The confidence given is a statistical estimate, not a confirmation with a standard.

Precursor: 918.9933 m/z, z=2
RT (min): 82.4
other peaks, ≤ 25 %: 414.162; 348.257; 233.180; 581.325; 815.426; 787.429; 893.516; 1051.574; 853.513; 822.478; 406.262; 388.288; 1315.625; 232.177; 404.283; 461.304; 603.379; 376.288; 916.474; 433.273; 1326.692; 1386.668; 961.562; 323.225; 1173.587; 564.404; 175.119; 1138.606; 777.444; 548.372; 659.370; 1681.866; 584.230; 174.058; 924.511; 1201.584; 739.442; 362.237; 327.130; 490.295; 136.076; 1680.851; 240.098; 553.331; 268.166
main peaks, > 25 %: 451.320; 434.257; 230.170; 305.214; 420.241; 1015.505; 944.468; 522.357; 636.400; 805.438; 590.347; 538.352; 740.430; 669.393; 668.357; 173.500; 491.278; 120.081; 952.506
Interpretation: [+304.2071]-EFSFEAWNAK[+304.2071] (prob. 0.99)
Formula: C74[13C]14H127N15[15N]4O23; Precursor error: +0.9 ppm; Intensity explained: 46%; Backbone bonds with an ion: 9 of 9; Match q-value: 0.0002; Source protein: General transcription factor II-I (Gtf2i, Q5U2Y1); Position in protein: 701-710; Species: Rattus norvegicus; Neutral mass: 1835.972 Da; Order not fixed by the main ion series: none
Peak assignments: y1 = 451.320, y2 = 522.357, y3 = 636.400, y4 = 822.478, y5 = 893.516, b1 = 434.257, b2 = 581.325, b3 = 668.357, b4 = 815.426, b5 = 944.468, b6 = 1015.505, b7 = 1201.584, b8 = 1315.625, b9 = 1386.668, a1 = 406.262, a2 = 553.331, a4 = 787.429, a5 = 916.474, a7 = 1173.587, Imm-F = 120.081, cleaved tag = 305.214

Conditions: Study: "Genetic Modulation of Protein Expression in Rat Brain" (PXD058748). Sample from Rattus norvegicus. Cleaved with trypsin. Recorded with HCD fragmentation (instrument: Orbitrap Fusion).